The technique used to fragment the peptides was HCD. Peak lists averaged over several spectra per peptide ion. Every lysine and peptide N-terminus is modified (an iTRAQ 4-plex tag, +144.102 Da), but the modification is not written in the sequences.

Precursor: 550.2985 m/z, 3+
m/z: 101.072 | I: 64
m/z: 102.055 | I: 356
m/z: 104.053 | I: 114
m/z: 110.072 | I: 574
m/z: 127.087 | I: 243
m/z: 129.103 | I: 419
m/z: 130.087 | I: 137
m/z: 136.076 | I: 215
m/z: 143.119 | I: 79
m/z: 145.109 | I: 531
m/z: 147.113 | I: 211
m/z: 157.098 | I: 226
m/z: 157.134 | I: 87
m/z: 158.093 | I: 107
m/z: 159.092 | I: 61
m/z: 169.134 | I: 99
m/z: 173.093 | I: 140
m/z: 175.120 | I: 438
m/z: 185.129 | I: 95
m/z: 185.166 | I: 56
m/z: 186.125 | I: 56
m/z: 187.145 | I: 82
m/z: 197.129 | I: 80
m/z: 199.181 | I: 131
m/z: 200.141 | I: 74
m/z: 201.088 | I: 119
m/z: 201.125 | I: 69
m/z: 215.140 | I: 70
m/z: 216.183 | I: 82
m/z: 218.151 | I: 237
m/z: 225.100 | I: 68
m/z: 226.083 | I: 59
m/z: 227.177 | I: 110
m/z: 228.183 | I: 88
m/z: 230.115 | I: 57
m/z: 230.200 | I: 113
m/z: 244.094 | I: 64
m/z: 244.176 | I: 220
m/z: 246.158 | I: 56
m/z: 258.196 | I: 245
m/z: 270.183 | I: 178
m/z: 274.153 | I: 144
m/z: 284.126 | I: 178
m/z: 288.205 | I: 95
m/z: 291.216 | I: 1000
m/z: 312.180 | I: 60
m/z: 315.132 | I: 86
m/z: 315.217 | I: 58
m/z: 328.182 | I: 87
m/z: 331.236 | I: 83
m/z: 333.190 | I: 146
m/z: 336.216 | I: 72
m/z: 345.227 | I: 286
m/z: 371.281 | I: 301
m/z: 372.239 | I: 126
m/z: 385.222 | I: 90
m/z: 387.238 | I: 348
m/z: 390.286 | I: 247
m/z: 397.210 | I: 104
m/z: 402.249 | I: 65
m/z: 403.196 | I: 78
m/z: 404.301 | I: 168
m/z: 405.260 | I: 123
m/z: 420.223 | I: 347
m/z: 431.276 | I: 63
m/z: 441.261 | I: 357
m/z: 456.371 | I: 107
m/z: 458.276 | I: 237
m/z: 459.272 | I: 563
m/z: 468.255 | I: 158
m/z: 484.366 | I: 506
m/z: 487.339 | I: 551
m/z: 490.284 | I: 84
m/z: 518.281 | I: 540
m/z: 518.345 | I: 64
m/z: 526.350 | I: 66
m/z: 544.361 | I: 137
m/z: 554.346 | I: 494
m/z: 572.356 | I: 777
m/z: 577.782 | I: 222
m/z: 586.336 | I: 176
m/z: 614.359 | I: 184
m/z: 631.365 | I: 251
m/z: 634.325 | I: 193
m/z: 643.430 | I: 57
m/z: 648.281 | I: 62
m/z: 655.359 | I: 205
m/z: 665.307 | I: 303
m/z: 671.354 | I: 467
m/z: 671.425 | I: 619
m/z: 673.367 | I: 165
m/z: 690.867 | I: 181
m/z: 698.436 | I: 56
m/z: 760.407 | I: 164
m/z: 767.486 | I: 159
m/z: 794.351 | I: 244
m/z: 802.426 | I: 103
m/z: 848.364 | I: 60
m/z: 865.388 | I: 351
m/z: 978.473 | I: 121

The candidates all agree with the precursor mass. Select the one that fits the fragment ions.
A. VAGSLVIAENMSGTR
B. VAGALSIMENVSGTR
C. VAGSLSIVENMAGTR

A
The b and y ion matches total 13 for A, 6 for B and 7 for C.

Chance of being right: 99%
Fragment matches: immonium E 102.055; immonium M 104.053; tag ion 145.109; y1-NH3+ 158.093; y1+ 175.120; a1+ 216.183; b1+ 244.176; AEN internal 315.132; b2+ 315.217; y3+ 333.190; b3+ 372.239; y4-NH3+ 403.196; y4+ 420.223; a4+ 431.276; b4-H2O+ 441.261; b4+ 459.272; a5+ 544.361; b5-H2O+ 554.346; b5+ 572.356; a6+ 643.430; y6-NH3+ 648.281; y6+ 665.307; b6+ 671.425; y7+ 794.351; y8-NH3+ 848.364; y8+ 865.388; y9+ 978.473